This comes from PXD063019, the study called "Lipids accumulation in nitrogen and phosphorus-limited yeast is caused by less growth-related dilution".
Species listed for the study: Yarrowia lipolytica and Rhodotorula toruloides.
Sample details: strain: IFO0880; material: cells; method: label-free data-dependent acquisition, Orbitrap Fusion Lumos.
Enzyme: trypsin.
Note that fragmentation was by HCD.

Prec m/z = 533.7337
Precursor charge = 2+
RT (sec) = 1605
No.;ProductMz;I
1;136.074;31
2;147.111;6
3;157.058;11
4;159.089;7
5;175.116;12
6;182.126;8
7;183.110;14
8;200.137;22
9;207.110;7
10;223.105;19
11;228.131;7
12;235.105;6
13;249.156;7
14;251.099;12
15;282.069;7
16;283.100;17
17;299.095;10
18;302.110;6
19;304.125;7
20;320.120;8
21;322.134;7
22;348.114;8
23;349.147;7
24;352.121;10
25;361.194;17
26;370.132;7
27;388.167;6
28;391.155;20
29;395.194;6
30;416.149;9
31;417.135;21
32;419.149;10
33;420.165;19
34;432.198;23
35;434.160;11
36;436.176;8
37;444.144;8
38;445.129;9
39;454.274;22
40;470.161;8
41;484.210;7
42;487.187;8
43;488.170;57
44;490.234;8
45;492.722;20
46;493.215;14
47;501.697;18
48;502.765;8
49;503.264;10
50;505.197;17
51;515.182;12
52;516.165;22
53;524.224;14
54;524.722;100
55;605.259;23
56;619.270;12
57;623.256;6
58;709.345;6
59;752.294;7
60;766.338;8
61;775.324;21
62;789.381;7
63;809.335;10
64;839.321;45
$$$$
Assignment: QVSM(+15.99)DEWR, high, 99%
PTMs: oxidation on M4 | Matched intensity: 32% | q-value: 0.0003 | Order not fixed by the main ion series: Q1-V2
Fragment matches: immonium W 159.089, y1+ 175.116, a2+ 200.137, b2+ 228.131, y2+ 361.194, y6-CH4SO++ 388.167, y6++ 420.165, y3+ 490.234, parent-H2O++ 524.722, y4+ 605.259, y5+ 752.294, y6-CH4SO+ 775.324, y6+ 839.321